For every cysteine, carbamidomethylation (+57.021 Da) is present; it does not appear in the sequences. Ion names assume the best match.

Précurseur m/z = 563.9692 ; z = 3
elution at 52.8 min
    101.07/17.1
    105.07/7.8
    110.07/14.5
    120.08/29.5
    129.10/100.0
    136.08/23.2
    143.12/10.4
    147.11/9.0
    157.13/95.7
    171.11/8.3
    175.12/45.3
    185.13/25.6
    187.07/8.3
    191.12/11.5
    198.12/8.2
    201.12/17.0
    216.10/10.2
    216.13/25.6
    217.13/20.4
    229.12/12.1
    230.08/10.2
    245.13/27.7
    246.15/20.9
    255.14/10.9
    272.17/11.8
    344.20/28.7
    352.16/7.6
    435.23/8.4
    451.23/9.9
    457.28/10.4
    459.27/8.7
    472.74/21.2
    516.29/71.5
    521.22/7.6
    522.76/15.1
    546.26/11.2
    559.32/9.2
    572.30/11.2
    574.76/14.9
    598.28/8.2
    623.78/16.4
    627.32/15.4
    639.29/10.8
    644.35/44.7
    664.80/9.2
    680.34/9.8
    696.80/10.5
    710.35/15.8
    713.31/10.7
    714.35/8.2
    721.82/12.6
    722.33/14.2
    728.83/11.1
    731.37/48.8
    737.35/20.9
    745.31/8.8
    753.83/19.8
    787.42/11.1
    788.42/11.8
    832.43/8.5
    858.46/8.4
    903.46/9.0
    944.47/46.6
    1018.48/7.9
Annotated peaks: 175.12 [y1] | 246.15 [y2] | 459.27 [y4] | 516.29 [y5] | 644.35 [y6] | 731.37 [y7] | 832.43 [y8] | 903.46 [y9] | 1018.48 [y10] | 216.13 [b2] | 559.32 [b5] | 787.42 [b7] | 858.46 [b8] | 627.32 [y6-NH3] | 714.35 [y7-NH3] | 198.12 [b2-H2O] | 344.20 [int PFV] | 457.28 [int PFVI] | 572.30 [int PFVID] | 101.07 [imm. Q] | 120.08 [imm. F]
Peptide: SKPFVIDATSQGNVAR
Certainty: secure, 99%
PTMs: none; Error: +0.7 ppm; Bonds covered: 11 of 15

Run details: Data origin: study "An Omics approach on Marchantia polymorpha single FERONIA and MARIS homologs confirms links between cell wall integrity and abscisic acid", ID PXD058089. The sample originates from Marchantia polymorpha. Cleaved with trypsin. Instrument and fragmentation method: Q Exactive Plus, HCD.